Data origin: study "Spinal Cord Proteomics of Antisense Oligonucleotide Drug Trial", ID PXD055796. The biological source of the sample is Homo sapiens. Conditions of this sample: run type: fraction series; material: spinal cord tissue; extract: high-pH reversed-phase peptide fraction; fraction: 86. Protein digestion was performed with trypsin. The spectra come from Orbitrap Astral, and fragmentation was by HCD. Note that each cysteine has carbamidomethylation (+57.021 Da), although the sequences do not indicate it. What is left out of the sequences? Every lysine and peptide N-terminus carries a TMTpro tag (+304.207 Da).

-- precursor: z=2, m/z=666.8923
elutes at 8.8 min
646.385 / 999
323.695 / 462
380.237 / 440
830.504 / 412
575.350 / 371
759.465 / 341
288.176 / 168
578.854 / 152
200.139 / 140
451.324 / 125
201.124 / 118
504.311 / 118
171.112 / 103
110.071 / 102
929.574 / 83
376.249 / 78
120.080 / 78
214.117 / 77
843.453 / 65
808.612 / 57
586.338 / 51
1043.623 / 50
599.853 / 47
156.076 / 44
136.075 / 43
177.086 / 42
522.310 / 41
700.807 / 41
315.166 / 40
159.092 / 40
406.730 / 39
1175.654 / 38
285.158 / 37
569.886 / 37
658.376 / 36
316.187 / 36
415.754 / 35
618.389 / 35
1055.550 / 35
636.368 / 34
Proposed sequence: AQAALAVNISA
Conf.: confident
Next best: n/a
Modified residues: only the fixed ones; Precursor error: -2.5 ppm; Cleavages seen: 9 of 10; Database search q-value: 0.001; Source protein: T-complex protein 1 subunit zeta (CCT6A, P40227); Location: 16-26; Taxon: Homo sapiens
Annotation: y2 177.09; b1 376.25; b2 504.31; b3 575.35; b4 646.39; b5 759.47; b6 830.50; b7 929.57; b8 1043.62; a4 618.39; precursor-17^2+ 658.38; internal AV 171.11; internal IS 201.12; internal VN 214.12; internal AVN 285.16; internal NIS 315.17